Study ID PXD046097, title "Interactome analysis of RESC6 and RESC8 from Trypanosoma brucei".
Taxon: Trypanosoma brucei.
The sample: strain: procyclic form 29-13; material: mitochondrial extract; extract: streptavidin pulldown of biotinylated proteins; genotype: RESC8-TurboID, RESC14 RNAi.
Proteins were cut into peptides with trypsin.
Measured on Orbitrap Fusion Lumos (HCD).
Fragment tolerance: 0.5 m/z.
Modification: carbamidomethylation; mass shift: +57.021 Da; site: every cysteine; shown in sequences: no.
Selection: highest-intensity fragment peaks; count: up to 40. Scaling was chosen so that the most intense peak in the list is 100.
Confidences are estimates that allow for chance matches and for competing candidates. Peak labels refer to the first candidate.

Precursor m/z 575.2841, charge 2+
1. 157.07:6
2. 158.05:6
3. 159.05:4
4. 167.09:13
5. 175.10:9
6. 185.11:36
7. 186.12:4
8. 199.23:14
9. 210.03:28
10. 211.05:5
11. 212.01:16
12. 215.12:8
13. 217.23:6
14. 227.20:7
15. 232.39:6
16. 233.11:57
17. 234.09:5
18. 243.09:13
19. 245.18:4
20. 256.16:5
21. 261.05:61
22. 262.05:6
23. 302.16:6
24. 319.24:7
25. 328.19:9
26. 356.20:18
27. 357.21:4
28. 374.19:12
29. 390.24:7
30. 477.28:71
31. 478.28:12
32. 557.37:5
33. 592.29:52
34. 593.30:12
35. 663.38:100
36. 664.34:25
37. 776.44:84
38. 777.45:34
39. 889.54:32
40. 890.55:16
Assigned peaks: 175.10 (y1 +R) | 319.24 (y3 +SG) | 390.24 (y4 +A) | 477.28 (y5 +S) | 592.29 (y6 +D) | 663.38 (y7 +A) | 776.44 (y8 +L) | 889.54 (y9 +I) | 261.05 (b2 +EM) | 374.19 (b3 +I) | 157.07 (y1-H2O) | 215.12 (y2-NH3) | 302.16 (y3-NH3) | 243.09 (b2-H2O) | 356.20 (b3-H2O) | 233.11 (a2) | 478.28 (y5 M+1) | 593.30 (y6 M+1) | 664.34 (y7 M+1) | 777.45 (y8 M+1) | 890.55 (y9 M+1)
Candidate sequences:
1. EMILADSASGR [firm, 99%]
PTMs: none; Monoisotopic mass: 1148.5496 Da; Bond coverage: 8 of 10; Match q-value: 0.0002; Source protein: Pyruvate, phosphate dikinase (Tb11.02.4150, Q385E1); Location: 603-613; Taxon: Trypanosoma brucei